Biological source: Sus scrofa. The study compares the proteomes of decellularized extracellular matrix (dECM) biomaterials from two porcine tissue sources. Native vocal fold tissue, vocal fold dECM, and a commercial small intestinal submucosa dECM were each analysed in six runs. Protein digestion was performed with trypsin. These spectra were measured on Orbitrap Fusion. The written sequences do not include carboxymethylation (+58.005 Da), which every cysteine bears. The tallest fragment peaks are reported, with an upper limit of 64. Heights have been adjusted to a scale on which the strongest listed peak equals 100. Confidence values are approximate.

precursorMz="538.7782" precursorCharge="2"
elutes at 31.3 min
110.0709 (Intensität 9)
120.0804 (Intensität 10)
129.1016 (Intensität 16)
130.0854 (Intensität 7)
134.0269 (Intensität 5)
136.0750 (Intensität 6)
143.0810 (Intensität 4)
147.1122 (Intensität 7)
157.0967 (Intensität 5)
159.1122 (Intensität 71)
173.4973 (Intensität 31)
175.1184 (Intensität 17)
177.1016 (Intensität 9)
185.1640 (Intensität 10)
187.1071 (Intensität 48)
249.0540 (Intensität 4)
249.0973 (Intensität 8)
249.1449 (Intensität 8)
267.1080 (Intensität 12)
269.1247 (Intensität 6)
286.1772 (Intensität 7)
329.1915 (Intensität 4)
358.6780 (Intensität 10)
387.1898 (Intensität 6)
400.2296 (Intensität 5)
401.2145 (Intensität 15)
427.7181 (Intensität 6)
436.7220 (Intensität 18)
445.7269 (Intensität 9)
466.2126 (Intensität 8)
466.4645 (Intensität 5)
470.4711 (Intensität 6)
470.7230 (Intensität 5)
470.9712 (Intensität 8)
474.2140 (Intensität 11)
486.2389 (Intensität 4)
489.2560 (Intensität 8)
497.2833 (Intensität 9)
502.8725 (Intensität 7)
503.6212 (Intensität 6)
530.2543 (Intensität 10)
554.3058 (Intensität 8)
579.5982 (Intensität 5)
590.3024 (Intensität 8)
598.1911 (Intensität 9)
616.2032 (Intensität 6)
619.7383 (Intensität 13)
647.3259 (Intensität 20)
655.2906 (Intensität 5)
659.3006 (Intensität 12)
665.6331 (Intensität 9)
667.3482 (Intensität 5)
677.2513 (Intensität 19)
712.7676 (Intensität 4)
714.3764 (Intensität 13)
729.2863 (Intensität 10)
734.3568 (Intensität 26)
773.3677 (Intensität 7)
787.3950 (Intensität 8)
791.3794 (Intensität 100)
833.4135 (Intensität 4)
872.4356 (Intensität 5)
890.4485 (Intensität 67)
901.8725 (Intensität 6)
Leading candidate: SVVGSGTWQR
Match confidence: 0.99
Precursor error: +0.7 ppm
Annotation:
mz,ion
129.10,int VG-CO
157.10,int VG
159.11,a2
175.12,y1
187.11,b2
286.18,b3
358.68,y6-H2O 2+
387.19,y7-H2O 2+
436.72,y8-H2O 2+
445.73,y8 2+
489.26,y3
590.30,y4
647.33,y5
734.36,y6
773.37,y7-H2O
791.38,y7
872.44,y8-H2O
890.45,y8